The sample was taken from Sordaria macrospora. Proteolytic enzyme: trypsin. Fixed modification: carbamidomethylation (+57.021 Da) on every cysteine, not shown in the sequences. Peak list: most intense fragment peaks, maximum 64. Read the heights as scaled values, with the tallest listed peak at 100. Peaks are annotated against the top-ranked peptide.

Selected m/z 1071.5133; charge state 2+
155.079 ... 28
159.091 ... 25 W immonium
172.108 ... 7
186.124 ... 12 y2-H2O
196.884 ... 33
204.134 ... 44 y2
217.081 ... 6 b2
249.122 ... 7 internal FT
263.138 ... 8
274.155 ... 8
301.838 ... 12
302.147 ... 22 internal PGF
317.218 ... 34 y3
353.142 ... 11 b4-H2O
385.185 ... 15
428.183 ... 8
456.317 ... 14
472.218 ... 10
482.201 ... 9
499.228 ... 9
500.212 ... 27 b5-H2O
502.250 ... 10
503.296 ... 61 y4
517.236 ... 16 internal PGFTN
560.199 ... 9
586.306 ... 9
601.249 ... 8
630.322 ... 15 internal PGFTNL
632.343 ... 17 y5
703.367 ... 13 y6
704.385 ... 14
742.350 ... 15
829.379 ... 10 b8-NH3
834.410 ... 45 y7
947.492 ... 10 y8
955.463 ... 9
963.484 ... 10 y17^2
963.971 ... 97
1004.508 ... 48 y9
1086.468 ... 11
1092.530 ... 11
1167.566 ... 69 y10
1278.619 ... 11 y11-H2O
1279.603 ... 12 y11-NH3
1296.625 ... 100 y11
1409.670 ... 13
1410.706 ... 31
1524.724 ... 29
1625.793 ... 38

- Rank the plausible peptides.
  ESPGFTNLEYGLMAEWLGK (confidence 0.99)

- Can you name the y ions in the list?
  y2, y3, y4, y5, y6, y7, y8, y9, y10, y11 and y17.

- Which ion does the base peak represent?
  m/z 1296.625, ion y11, the last 11 residues (EYGLMAEWLGK), charge 1+.

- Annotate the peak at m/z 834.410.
  Ion y7 is the peak at m/z 834.410: the last 7 residues (MAEWLGK), charge 1+.

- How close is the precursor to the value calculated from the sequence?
  Error -0.9 ppm vs. calculated m/z 1071.5142.